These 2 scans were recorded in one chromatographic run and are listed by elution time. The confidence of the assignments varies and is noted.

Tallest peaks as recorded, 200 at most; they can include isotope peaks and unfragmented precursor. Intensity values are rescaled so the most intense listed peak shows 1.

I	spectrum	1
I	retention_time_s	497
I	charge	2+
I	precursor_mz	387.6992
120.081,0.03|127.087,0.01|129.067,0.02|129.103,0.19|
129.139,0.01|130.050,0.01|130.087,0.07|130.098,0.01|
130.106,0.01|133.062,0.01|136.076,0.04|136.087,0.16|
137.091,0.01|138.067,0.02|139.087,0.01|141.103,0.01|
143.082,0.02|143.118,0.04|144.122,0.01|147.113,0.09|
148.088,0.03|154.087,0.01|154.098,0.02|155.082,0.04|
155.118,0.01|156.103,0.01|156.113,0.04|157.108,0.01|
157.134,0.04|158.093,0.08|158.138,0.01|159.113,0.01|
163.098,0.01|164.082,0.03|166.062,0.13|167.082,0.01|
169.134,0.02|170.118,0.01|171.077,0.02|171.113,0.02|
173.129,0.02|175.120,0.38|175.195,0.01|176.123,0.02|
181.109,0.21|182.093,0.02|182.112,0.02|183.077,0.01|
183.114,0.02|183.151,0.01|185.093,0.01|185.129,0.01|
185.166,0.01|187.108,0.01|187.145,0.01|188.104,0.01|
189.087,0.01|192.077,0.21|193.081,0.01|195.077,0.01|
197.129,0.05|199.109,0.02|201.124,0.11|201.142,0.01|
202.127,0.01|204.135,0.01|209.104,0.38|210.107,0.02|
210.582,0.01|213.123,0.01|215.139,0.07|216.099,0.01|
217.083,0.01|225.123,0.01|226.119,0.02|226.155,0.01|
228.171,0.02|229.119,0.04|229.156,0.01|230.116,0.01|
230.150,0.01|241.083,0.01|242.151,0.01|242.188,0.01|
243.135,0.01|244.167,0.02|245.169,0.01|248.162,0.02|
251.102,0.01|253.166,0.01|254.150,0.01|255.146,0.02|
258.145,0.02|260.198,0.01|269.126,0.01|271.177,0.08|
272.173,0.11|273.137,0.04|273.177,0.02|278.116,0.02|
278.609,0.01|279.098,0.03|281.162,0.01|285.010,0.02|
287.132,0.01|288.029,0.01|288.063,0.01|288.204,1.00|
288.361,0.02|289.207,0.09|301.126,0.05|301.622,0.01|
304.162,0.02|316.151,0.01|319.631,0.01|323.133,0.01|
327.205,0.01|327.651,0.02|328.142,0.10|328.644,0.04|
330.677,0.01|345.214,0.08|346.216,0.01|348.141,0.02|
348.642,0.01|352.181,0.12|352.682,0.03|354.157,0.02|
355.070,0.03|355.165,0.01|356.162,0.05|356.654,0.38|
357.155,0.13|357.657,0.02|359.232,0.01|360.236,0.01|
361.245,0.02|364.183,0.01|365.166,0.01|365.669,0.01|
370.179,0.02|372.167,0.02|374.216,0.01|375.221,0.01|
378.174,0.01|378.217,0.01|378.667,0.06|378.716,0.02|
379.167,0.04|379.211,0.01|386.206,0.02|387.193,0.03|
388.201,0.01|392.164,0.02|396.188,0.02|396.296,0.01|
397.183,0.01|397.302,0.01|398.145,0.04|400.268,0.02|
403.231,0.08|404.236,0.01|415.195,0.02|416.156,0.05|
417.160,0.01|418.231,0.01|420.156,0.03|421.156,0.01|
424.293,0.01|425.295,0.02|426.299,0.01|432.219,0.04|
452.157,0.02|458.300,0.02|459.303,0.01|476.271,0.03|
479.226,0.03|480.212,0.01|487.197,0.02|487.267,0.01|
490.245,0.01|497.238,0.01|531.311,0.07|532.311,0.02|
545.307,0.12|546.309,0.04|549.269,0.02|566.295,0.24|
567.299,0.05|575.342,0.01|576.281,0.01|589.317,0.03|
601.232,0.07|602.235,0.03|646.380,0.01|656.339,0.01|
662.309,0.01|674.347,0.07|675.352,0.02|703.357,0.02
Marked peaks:
m/z 175.120: y1 +R
m/z 288.204: y2 +L
m/z 589.317: y4 +DW
m/z 703.357: y6 +GG
m/z 352.181: y6++
m/z 129.067: b2 +AG
m/z 487.197: b5 +GDW
m/z 157.108: y1-H2O
m/z 271.177: y2-NH3
m/z 158.093: a3
m/z 416.156: internal-GGDW
m/z 176.123: y1 isotope
m/z 289.207: y2 isotope
m/z 352.682: y6++ isotope
m/z 417.160: internal-GGDW isotope
ID: AGGDWLR (prob. 0.45); alternatively other (prob. 0.55)

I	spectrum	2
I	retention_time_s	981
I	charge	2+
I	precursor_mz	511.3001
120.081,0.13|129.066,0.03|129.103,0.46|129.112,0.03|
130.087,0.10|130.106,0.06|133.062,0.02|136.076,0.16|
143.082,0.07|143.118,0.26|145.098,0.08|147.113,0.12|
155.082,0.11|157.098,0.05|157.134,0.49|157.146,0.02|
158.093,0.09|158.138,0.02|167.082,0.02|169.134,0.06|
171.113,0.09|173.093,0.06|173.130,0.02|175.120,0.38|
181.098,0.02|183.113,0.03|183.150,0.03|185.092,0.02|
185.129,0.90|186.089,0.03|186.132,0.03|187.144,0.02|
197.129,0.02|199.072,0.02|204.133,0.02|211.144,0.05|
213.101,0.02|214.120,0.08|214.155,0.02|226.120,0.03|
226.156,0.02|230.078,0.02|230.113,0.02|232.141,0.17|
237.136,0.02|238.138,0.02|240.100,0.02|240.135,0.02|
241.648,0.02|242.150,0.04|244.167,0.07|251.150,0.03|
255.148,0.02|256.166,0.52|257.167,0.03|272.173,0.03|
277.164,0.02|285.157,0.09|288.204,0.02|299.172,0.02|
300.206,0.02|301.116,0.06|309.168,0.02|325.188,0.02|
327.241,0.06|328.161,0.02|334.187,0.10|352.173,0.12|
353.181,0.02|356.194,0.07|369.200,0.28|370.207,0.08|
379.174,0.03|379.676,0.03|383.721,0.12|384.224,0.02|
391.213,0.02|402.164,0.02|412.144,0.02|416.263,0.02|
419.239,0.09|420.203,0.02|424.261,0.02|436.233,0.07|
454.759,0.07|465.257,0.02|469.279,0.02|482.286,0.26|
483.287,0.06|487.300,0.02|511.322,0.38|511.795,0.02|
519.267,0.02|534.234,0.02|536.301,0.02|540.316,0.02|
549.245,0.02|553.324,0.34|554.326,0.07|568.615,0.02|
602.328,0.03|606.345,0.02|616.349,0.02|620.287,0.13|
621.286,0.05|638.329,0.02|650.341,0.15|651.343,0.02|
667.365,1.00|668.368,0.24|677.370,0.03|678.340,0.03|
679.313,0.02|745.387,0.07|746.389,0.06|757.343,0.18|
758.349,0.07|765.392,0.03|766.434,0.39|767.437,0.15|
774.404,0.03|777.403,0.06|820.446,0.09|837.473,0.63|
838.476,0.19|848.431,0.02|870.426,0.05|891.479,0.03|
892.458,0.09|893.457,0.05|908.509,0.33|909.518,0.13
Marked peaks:
m/z 175.120: y1 +R
m/z 288.204: y2 +L
m/z 482.286: y4 +HG
m/z 241.648: y4++
m/z 908.509: y8
m/z 454.759: y8++
m/z 171.113: b2 +LG
m/z 299.172: b3 +Q
m/z 540.316: b5 +LQ
m/z 677.370: b6 +H
m/z 158.093: y1-NH3
m/z 465.257: y4-NH3
m/z 891.479: y8-NH3
m/z 143.118: a2
m/z 483.287: y4 isotope
m/z 909.518: y8 isotope
ID: LGQLQHGLR (prob. 0.75); alternatively other (prob. 0.25)

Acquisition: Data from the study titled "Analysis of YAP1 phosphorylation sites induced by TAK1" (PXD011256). The sample was taken from Homo sapiens. Proteins were cut into peptides with trypsin. MS instrument: LTQ Orbitrap Elite | fragmentation: HCD.